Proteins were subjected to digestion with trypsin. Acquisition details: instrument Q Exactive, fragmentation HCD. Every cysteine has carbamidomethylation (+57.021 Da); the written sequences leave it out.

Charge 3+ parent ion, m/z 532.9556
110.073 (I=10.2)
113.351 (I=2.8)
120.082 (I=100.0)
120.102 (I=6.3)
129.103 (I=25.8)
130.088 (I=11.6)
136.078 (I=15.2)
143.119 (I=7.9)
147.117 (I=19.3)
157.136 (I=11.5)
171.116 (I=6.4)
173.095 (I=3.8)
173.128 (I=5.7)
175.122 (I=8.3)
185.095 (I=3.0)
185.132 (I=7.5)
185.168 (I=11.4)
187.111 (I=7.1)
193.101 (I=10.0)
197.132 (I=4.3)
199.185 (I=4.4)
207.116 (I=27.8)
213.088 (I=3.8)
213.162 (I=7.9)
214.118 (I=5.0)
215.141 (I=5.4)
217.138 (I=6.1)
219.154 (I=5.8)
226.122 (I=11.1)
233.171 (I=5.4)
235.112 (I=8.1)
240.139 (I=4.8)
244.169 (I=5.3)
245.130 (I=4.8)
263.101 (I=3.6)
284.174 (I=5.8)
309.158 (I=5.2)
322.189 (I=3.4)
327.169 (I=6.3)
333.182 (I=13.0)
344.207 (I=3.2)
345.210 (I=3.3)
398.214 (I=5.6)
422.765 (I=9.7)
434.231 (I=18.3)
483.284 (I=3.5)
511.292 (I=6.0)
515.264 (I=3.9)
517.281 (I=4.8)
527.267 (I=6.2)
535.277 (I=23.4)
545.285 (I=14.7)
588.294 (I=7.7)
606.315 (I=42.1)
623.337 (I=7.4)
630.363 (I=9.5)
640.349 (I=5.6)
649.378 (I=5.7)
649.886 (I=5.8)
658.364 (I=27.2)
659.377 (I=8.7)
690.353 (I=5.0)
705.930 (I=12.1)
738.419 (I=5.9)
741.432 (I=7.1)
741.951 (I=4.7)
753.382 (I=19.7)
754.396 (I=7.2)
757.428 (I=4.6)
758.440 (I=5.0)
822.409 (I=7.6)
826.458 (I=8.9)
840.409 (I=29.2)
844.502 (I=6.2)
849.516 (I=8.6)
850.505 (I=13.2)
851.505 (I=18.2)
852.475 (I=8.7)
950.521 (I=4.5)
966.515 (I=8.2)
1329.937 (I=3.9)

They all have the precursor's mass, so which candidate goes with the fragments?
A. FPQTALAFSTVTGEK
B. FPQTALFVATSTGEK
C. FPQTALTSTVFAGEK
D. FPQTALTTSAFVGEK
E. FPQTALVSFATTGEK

E = FPQTALVSFATTGEK. b and y ions that find a matching peak: 4 for A, 4 for B, 3 for C, 3 for D and 9 for E.

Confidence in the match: 99%
Fragment matches:
| m/z | ion |
|---|---|
| 147.12 | y1 |
| 333.18 | y3 |
| 434.23 | y4 |
| 535.28 | y5 |
| 606.32 | y6 |
| 753.38 | y7 |
| 840.41 | y8 |
| 245.13 | b2 |
| 545.29 | b5 |
| 658.36 | b6 |
| 757.43 | b7 |
| 129.10 | y1-H2O |
| 130.09 | y1-NH3 |
| 588.29 | y6-H2O |
| 822.41 | y8-H2O |
| 640.35 | b6-H2O |
| 826.46 | b8-H2O |
| 217.14 | a2 |
| 517.28 | a5 |
| 630.36 | a6 |
| 527.27 | precursor-NH3^3 |
| 309.16 | internal PQT-H2O |
| 327.17 | internal PQT |
| 511.29 | internal PQTAL |
| 120.08 | imm F |